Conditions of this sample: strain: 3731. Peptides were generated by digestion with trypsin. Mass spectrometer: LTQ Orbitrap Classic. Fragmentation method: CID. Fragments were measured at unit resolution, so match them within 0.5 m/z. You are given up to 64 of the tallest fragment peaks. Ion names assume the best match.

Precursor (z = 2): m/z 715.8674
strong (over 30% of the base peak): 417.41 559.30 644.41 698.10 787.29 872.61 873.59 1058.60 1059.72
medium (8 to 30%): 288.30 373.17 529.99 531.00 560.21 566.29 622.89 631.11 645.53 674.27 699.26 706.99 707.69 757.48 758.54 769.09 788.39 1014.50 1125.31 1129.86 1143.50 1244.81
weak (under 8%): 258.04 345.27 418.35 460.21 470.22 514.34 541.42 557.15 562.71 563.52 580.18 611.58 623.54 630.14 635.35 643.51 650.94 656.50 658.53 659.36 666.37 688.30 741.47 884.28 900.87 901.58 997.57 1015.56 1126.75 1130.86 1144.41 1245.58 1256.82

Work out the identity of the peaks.
288.30 [y2 +LR], 417.41 [y3 +E], 644.41 [y5 +NL], 757.48 [y6 +I], 872.61 [y7 +D], 1058.60 [y8 +W], 529.99 [y8(2+)], 1129.86 [y9 +A], 1244.81 [y10 +D], 622.89 [y10(2+)], 666.37 [y11(2+) +S], 373.17 [b4], 559.30 [b5 +W], 674.27 [b6 +D], 787.29 [b7 +I], 901.58 [b8 +N], 1014.50 [b9 +L], 1143.50 [b10 +E], 1256.82 [b11 +L], 541.42 [b5-18], 656.50 [b6-18], 884.28 [b8-17], 997.57 [b9-17], 345.27 [a4], 706.99 [parent-18(2+)], 418.35 [y3 13C], 560.21 [b5 13C], 645.53 [y5 13C], 758.54 [y6 13C], 788.39 [b7 13C], 873.59 [y7 13C], 1015.56 [b9 13C], 1059.72 [y8 13C], 1130.86 [y9 13C], 1144.41 [b10 13C]

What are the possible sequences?
VSDAWDINLELR (prob. 99%)

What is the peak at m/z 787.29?
The signal at m/z 787.29 is annotated b7: the first 7 residues (VSDAWDI), charge 1+.